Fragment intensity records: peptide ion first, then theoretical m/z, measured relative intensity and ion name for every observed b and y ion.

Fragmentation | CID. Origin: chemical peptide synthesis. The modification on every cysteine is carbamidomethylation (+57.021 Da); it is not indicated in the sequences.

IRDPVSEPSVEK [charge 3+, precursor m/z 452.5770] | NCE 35
135.600 1 b2^2+
138.581 1 y2^2+
147.113 2 y1
193.113 1 b3^2+
231.632 1 y4^2+
241.640 3 b4^2+
270.192 2 b2
276.155 3 y2
280.158 42 y5^2+
291.174 58 b5^2+
334.690 16 b6^2+
344.679 3 y6^2+
375.224 1 y3
385.219 35 b3
388.195 84 y7^2+
399.211 52 b7^2+
437.729 1 y8^2+
447.738 1 b8^2+
462.256 4 y4
482.272 26 b4
491.254 1 b9^2+
540.788 1 b10^2+
543.769 2 y10^2+
559.309 100 y5
581.341 63 b5
605.309 7 b11^2+
621.820 2 y11^2+
668.373 5 b6
688.351 12 y6
775.383 100 y7
797.415 14 b7
874.452 1 y8
981.500 1 b9

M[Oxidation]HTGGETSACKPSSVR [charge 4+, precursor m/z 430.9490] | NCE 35
143.054 1 b2^2+
175.119 4 y1
181.113 2 y3^2+
193.578 2 b3^2+
222.089 2 b4^2+
224.629 1 y4^2+
225.138 2 y6^3+
250.600 3 b5^2+
273.156 28 y5^2+
274.187 2 y2
278.481 2 y7^3+
285.102 13 b2
302.160 6 y8^3+
315.121 23 b6^2+
331.171 41 y9^3+
337.203 11 y6^2+
361.219 10 y3
364.854 61 y10^3+
365.645 50 b7^2+
386.149 14 b3
409.161 34 b8^2+
417.219 84 y7^2+
426.875 1 y12^3+
443.171 9 b4
444.679 13 b9^2+
445.882 9 y13^3+
448.251 9 y4
452.737 100 y8^2+
454.192 6 b13^3+
479.565 4 y14^3+
483.203 3 b14^3+
496.253 86 y9^2+
500.192 12 b5
516.226 6 b15^3+
524.695 4 b10^2+
525.251 15 y15^3+
545.304 24 y5
546.777 49 y10^2+
588.742 5 b11^2+
611.298 2 y11^2+
629.235 27 b6
637.269 1 b12^2+
668.320 2 y13^2+
673.399 2 y6
724.301 1 b14^2+
730.282 7 b7
787.373 1 y15^2+
817.315 1 b8

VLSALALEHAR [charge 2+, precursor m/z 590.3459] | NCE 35
175.119 2 y1
213.160 7 b2
246.156 7 y2
300.192 4 b3
313.174 1 y5^2+
348.693 3 y6^2+
371.229 10 b4
383.215 25 y3
405.235 7 y7^2+
440.754 10 y8^2+
467.771 1 b9^2+
484.270 100 y9^2+
484.313 100 b5
503.290 1 b10^2+
512.258 45 y4
540.812 21 y10^2+
555.350 12 b6
625.342 59 y5
668.434 6 b7
696.379 92 y6
797.477 4 b8
809.463 40 y7
880.500 13 y8
934.536 8 b9
967.532 55 y9
1005.573 8 b10
1080.616 1 y10

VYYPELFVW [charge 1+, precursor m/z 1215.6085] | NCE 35
426.202 1 b3
451.234 1 y3
523.255 1 b4
564.318 1 y4
652.298 3 b5
693.361 3 y5
765.382 13 b6
790.413 28 y6
912.450 47 b7
953.477 18 y7
1011.519 100 b8
1116.540 1 y8

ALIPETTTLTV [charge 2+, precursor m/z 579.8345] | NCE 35
185.128 6 b2
219.134 16 y2
298.213 32 b3
332.218 3 y3
395.265 1 b4
433.266 8 y4
524.308 12 b5
534.313 22 y5
625.356 10 b6
635.361 8 y6
726.403 7 b7
764.404 1 y7
827.451 3 b8
861.456 100 y8
940.535 25 b9
974.540 1 y9
1041.583 11 b10
1087.625 1 y10

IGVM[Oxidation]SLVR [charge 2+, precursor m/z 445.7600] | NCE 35
171.113 13 b2
175.119 17 y1
237.655 1 y4^2+
270.181 13 b3
274.187 20 y2
311.173 9 y5^2+
360.707 86 y6^2+
387.271 12 y3
389.218 16 y7^2+
417.217 20 b4
474.303 61 y4
504.249 3 b5
617.333 4 b6
621.339 100 y5
716.401 7 b7
720.407 25 y6
777.429 96 y7

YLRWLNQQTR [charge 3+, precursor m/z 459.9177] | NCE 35
138.587 1 y2^2+
175.119 2 y1
202.616 1 y3^2+
217.132 1 b3^2+
266.646 5 y4^2+
276.167 15 y2
277.155 13 b2
310.171 1 b4^2+
323.667 9 y5^2+
366.713 14 b5^2+
380.209 1 y6^2+
404.225 36 y3
423.735 21 b6^2+
433.256 8 b3
473.249 8 y7^2+
487.764 11 b7^2+
532.284 29 y4
551.299 100 y8^2+
551.793 100 b8^2+
602.317 2 b9^2+
607.841 22 y9^2+
619.335 3 b4
646.327 20 y5
732.419 12 b5
759.411 1 y6
846.462 5 b6
945.490 1 y7
974.521 1 b7
1102.579 1 b8

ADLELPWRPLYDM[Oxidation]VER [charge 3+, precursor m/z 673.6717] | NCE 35
202.119 1 y3^2+
275.636 1 y4^2+
300.155 3 b3
304.162 1 y2
333.150 1 y5^2+
403.230 2 y3
414.681 1 y6^2+
429.198 5 b4
471.223 2 y7^2+
491.261 4 b8^2+
519.750 2 y8^2+
542.282 21 b5
550.265 1 y4
596.330 3 b10^2+
597.800 4 y9^2+
639.335 4 b6
665.292 8 y5
690.840 2 y10^2+
735.375 1 b12^2+
739.366 100 y11^2+
795.909 24 y12^2+
808.893 1 b13^2+
825.414 4 b7
828.356 2 y6
858.427 1 b14^2+
860.430 17 y13^2+
916.972 5 y14^2+
922.948 1 b15^2+
941.440 1 y7
974.485 1 y15^2+
981.515 1 b8
1038.492 2 y8
1078.568 1 b9
1191.652 1 b10
1194.594 1 y9
1715.846 1 b14

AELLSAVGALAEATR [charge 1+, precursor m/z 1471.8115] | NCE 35
427.255 1 b4
476.246 1 y4
514.287 1 b5
547.283 1 y5
585.324 2 b6
660.367 1 y6
684.393 2 b7
731.405 4 y7
741.414 1 b8
788.426 5 y8
812.451 4 b9
887.495 5 y9
925.535 4 b10
958.532 9 y10
996.572 2 b11
1045.564 6 y11
1125.615 1 b12
1158.648 5 y12
1196.652 1 b13
1271.732 100 y13
1297.700 1 b14
1400.774 2 y14

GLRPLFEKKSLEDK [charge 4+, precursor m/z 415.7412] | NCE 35
147.113 7 y1
164.111 1 b3^2+
171.113 4 b2
196.095 1 y3^2+
212.637 1 b4^2+
240.469 3 y6^3+
252.637 1 y4^2+
262.140 15 y2
269.179 6 b5^2+
283.168 4 y7^3+
296.153 2 y5^2+
314.524 1 b8^3+
326.182 2 y8^3+
327.214 14 b3
342.713 12 b6^2+
357.222 2 b9^3+
360.200 5 y6^2+
375.205 31 y9^3+
386.233 3 b10^3+
391.182 10 y3
407.235 14 b7^2+
423.927 1 b11^3+
424.248 18 y7^2+
424.267 18 b4
445.250 8 y11^3+
466.942 6 b12^3+
471.282 10 b8^2+
488.769 26 y8^2+
497.284 100 y12^3+
504.266 5 y4
505.284 92 b13^3+
534.979 20 y13^3+
535.329 20 b9^2+
537.351 48 b5
562.303 41 y9^2+
578.846 4 b10^2+
591.298 12 y5
618.845 4 y10^2+
635.388 3 b11^2+
667.372 3 y11^2+
684.419 9 b6
699.909 3 b12^2+
719.393 8 y6
745.422 1 y12^2+
757.422 1 b13^2+
813.462 9 b7
847.488 2 y7
941.557 3 b8
976.531 1 y8
1123.599 1 y9

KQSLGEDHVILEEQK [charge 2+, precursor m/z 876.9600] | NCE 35
257.161 5 b2
275.171 7 y2
344.193 2 b3
404.214 8 y3
429.750 1 y7^2+
448.217 2 b8^2+
457.277 6 b4
497.751 5 b9^2+
498.280 6 y8^2+
514.298 2 b5
533.257 24 y4
554.293 3 b10^2+
555.793 1 y9^2+
610.835 9 b11^2+
620.314 1 y10^2+
643.341 11 b6
646.341 56 y5
648.825 5 y11^2+
675.357 14 b12^2+
705.367 5 y12^2+
739.878 37 b13^2+
748.883 38 y13^2+
758.368 59 b7
759.425 71 y6
812.912 49 y14^2+
858.493 25 y7
895.427 13 b8
994.495 43 b9
995.552 100 y8
1107.579 64 b10
1110.579 25 y9
1220.663 38 b11
1239.622 8 y10
1296.643 35 y11
1349.706 37 b12
1409.727 10 y12
1478.749 39 b13
1496.759 35 y13
1606.807 4 b14
1624.818 2 y14

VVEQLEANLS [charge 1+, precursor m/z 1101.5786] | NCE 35
328.187 1 b3
333.177 1 y3
404.214 1 y4
456.245 1 b4
533.257 1 y5
569.329 4 b5
646.341 1 y6
698.372 7 b6
769.409 12 b7
774.399 1 y7
883.452 19 b8
903.442 2 y8
996.536 100 b9
1002.510 1 y9

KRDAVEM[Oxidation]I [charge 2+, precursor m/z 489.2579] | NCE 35
236.137 1 b4^2+
279.137 30 y2
285.203 8 b2
350.193 8 b6^2+
400.230 38 b3
408.180 14 y3
423.711 100 b7^2+
425.210 5 y7^2+
471.267 12 b4
507.248 2 y4
570.336 45 b5
578.285 7 y5
693.312 3 y6
699.378 69 b6
846.414 5 b7
849.413 8 y7